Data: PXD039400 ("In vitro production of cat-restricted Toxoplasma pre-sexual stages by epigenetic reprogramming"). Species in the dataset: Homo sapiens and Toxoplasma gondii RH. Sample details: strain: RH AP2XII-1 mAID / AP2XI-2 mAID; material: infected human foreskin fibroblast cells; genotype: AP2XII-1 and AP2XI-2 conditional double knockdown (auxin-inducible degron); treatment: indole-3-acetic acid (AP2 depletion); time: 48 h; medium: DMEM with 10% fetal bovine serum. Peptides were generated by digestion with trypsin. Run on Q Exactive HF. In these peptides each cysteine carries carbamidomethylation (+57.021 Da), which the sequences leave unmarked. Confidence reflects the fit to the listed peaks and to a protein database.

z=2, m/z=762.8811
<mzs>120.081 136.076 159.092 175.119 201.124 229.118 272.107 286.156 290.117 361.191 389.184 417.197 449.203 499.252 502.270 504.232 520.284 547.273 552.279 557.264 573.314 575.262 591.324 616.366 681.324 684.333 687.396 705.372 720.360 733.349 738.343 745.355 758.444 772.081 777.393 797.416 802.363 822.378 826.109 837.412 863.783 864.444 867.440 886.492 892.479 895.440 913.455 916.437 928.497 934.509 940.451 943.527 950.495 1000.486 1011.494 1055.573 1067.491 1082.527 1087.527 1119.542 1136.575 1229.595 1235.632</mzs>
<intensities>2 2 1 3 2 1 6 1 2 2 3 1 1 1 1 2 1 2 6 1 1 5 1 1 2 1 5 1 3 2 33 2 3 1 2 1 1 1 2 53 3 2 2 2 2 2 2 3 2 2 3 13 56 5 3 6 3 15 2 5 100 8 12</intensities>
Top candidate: ASMVWIVGEYVDR (0.99)
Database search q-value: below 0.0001
Protein: AP complex subunit beta (BN1205_090420, B9QK09)
Protein's organism: Toxoplasma gondii
Neutral mass: 1523.748 Da
Stretches of unproven order: A1-M3, Y10-D12
Fragment assignments:
- y1, 175.119
- y4, 552.279
- y5, 681.324
- y6, 738.343
- y7, 837.412
- y8, 950.495
- y9, 1136.575
- b3, 290.117
- b4, 389.184
- b5, 575.262
- y9-NH3, 1119.542
- b3-H2O, 272.107
- a4, 361.191
- a5, 547.273
- internal VW, 286.156
- internal MVW, 417.197
- internal VGEY, 449.203
- internal SMVW, 504.232
- Y immonium, 136.076
- W immonium, 159.092